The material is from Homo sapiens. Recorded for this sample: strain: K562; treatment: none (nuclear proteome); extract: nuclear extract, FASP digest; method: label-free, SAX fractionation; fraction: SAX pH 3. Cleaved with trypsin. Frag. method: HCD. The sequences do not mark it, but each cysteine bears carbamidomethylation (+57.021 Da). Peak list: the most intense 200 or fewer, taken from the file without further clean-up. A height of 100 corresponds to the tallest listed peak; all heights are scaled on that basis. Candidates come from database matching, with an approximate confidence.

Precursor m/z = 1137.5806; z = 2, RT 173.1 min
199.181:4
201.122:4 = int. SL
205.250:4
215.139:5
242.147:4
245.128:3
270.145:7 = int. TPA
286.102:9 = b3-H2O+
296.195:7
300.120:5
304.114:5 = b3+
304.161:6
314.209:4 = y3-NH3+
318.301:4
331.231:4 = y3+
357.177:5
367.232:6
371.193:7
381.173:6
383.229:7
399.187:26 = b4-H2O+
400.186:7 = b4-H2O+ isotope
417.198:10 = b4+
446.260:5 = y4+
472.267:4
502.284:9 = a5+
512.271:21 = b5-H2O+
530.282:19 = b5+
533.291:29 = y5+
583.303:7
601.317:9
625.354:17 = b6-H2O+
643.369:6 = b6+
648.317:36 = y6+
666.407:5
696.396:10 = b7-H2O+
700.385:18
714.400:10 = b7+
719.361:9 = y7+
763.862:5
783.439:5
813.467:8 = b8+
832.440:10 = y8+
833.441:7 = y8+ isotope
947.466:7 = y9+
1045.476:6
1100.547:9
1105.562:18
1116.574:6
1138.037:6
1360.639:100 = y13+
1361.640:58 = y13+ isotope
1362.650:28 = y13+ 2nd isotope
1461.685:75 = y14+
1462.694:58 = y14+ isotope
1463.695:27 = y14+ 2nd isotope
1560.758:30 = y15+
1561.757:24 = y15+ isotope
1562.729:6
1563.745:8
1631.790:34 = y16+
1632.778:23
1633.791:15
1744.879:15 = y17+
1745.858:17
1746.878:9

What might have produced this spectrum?
ESSLILAVTPANMDLAN[+0.9840]SDALK
Assignment confidence: confident, 99%
Alternatives: none close

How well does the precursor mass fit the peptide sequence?
The theoretical m/z is 1137.5803, which gives an error of +0.2 ppm.

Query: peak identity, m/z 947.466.
The signal at m/z 947.466 corresponds to y9+, namely the last 9 residues (DLANSDALK), charge 1+.

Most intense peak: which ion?
The peak at m/z 1360.639 comes from y13+, that is, the last 13 residues (PANMDLANSDALK), charge 1+.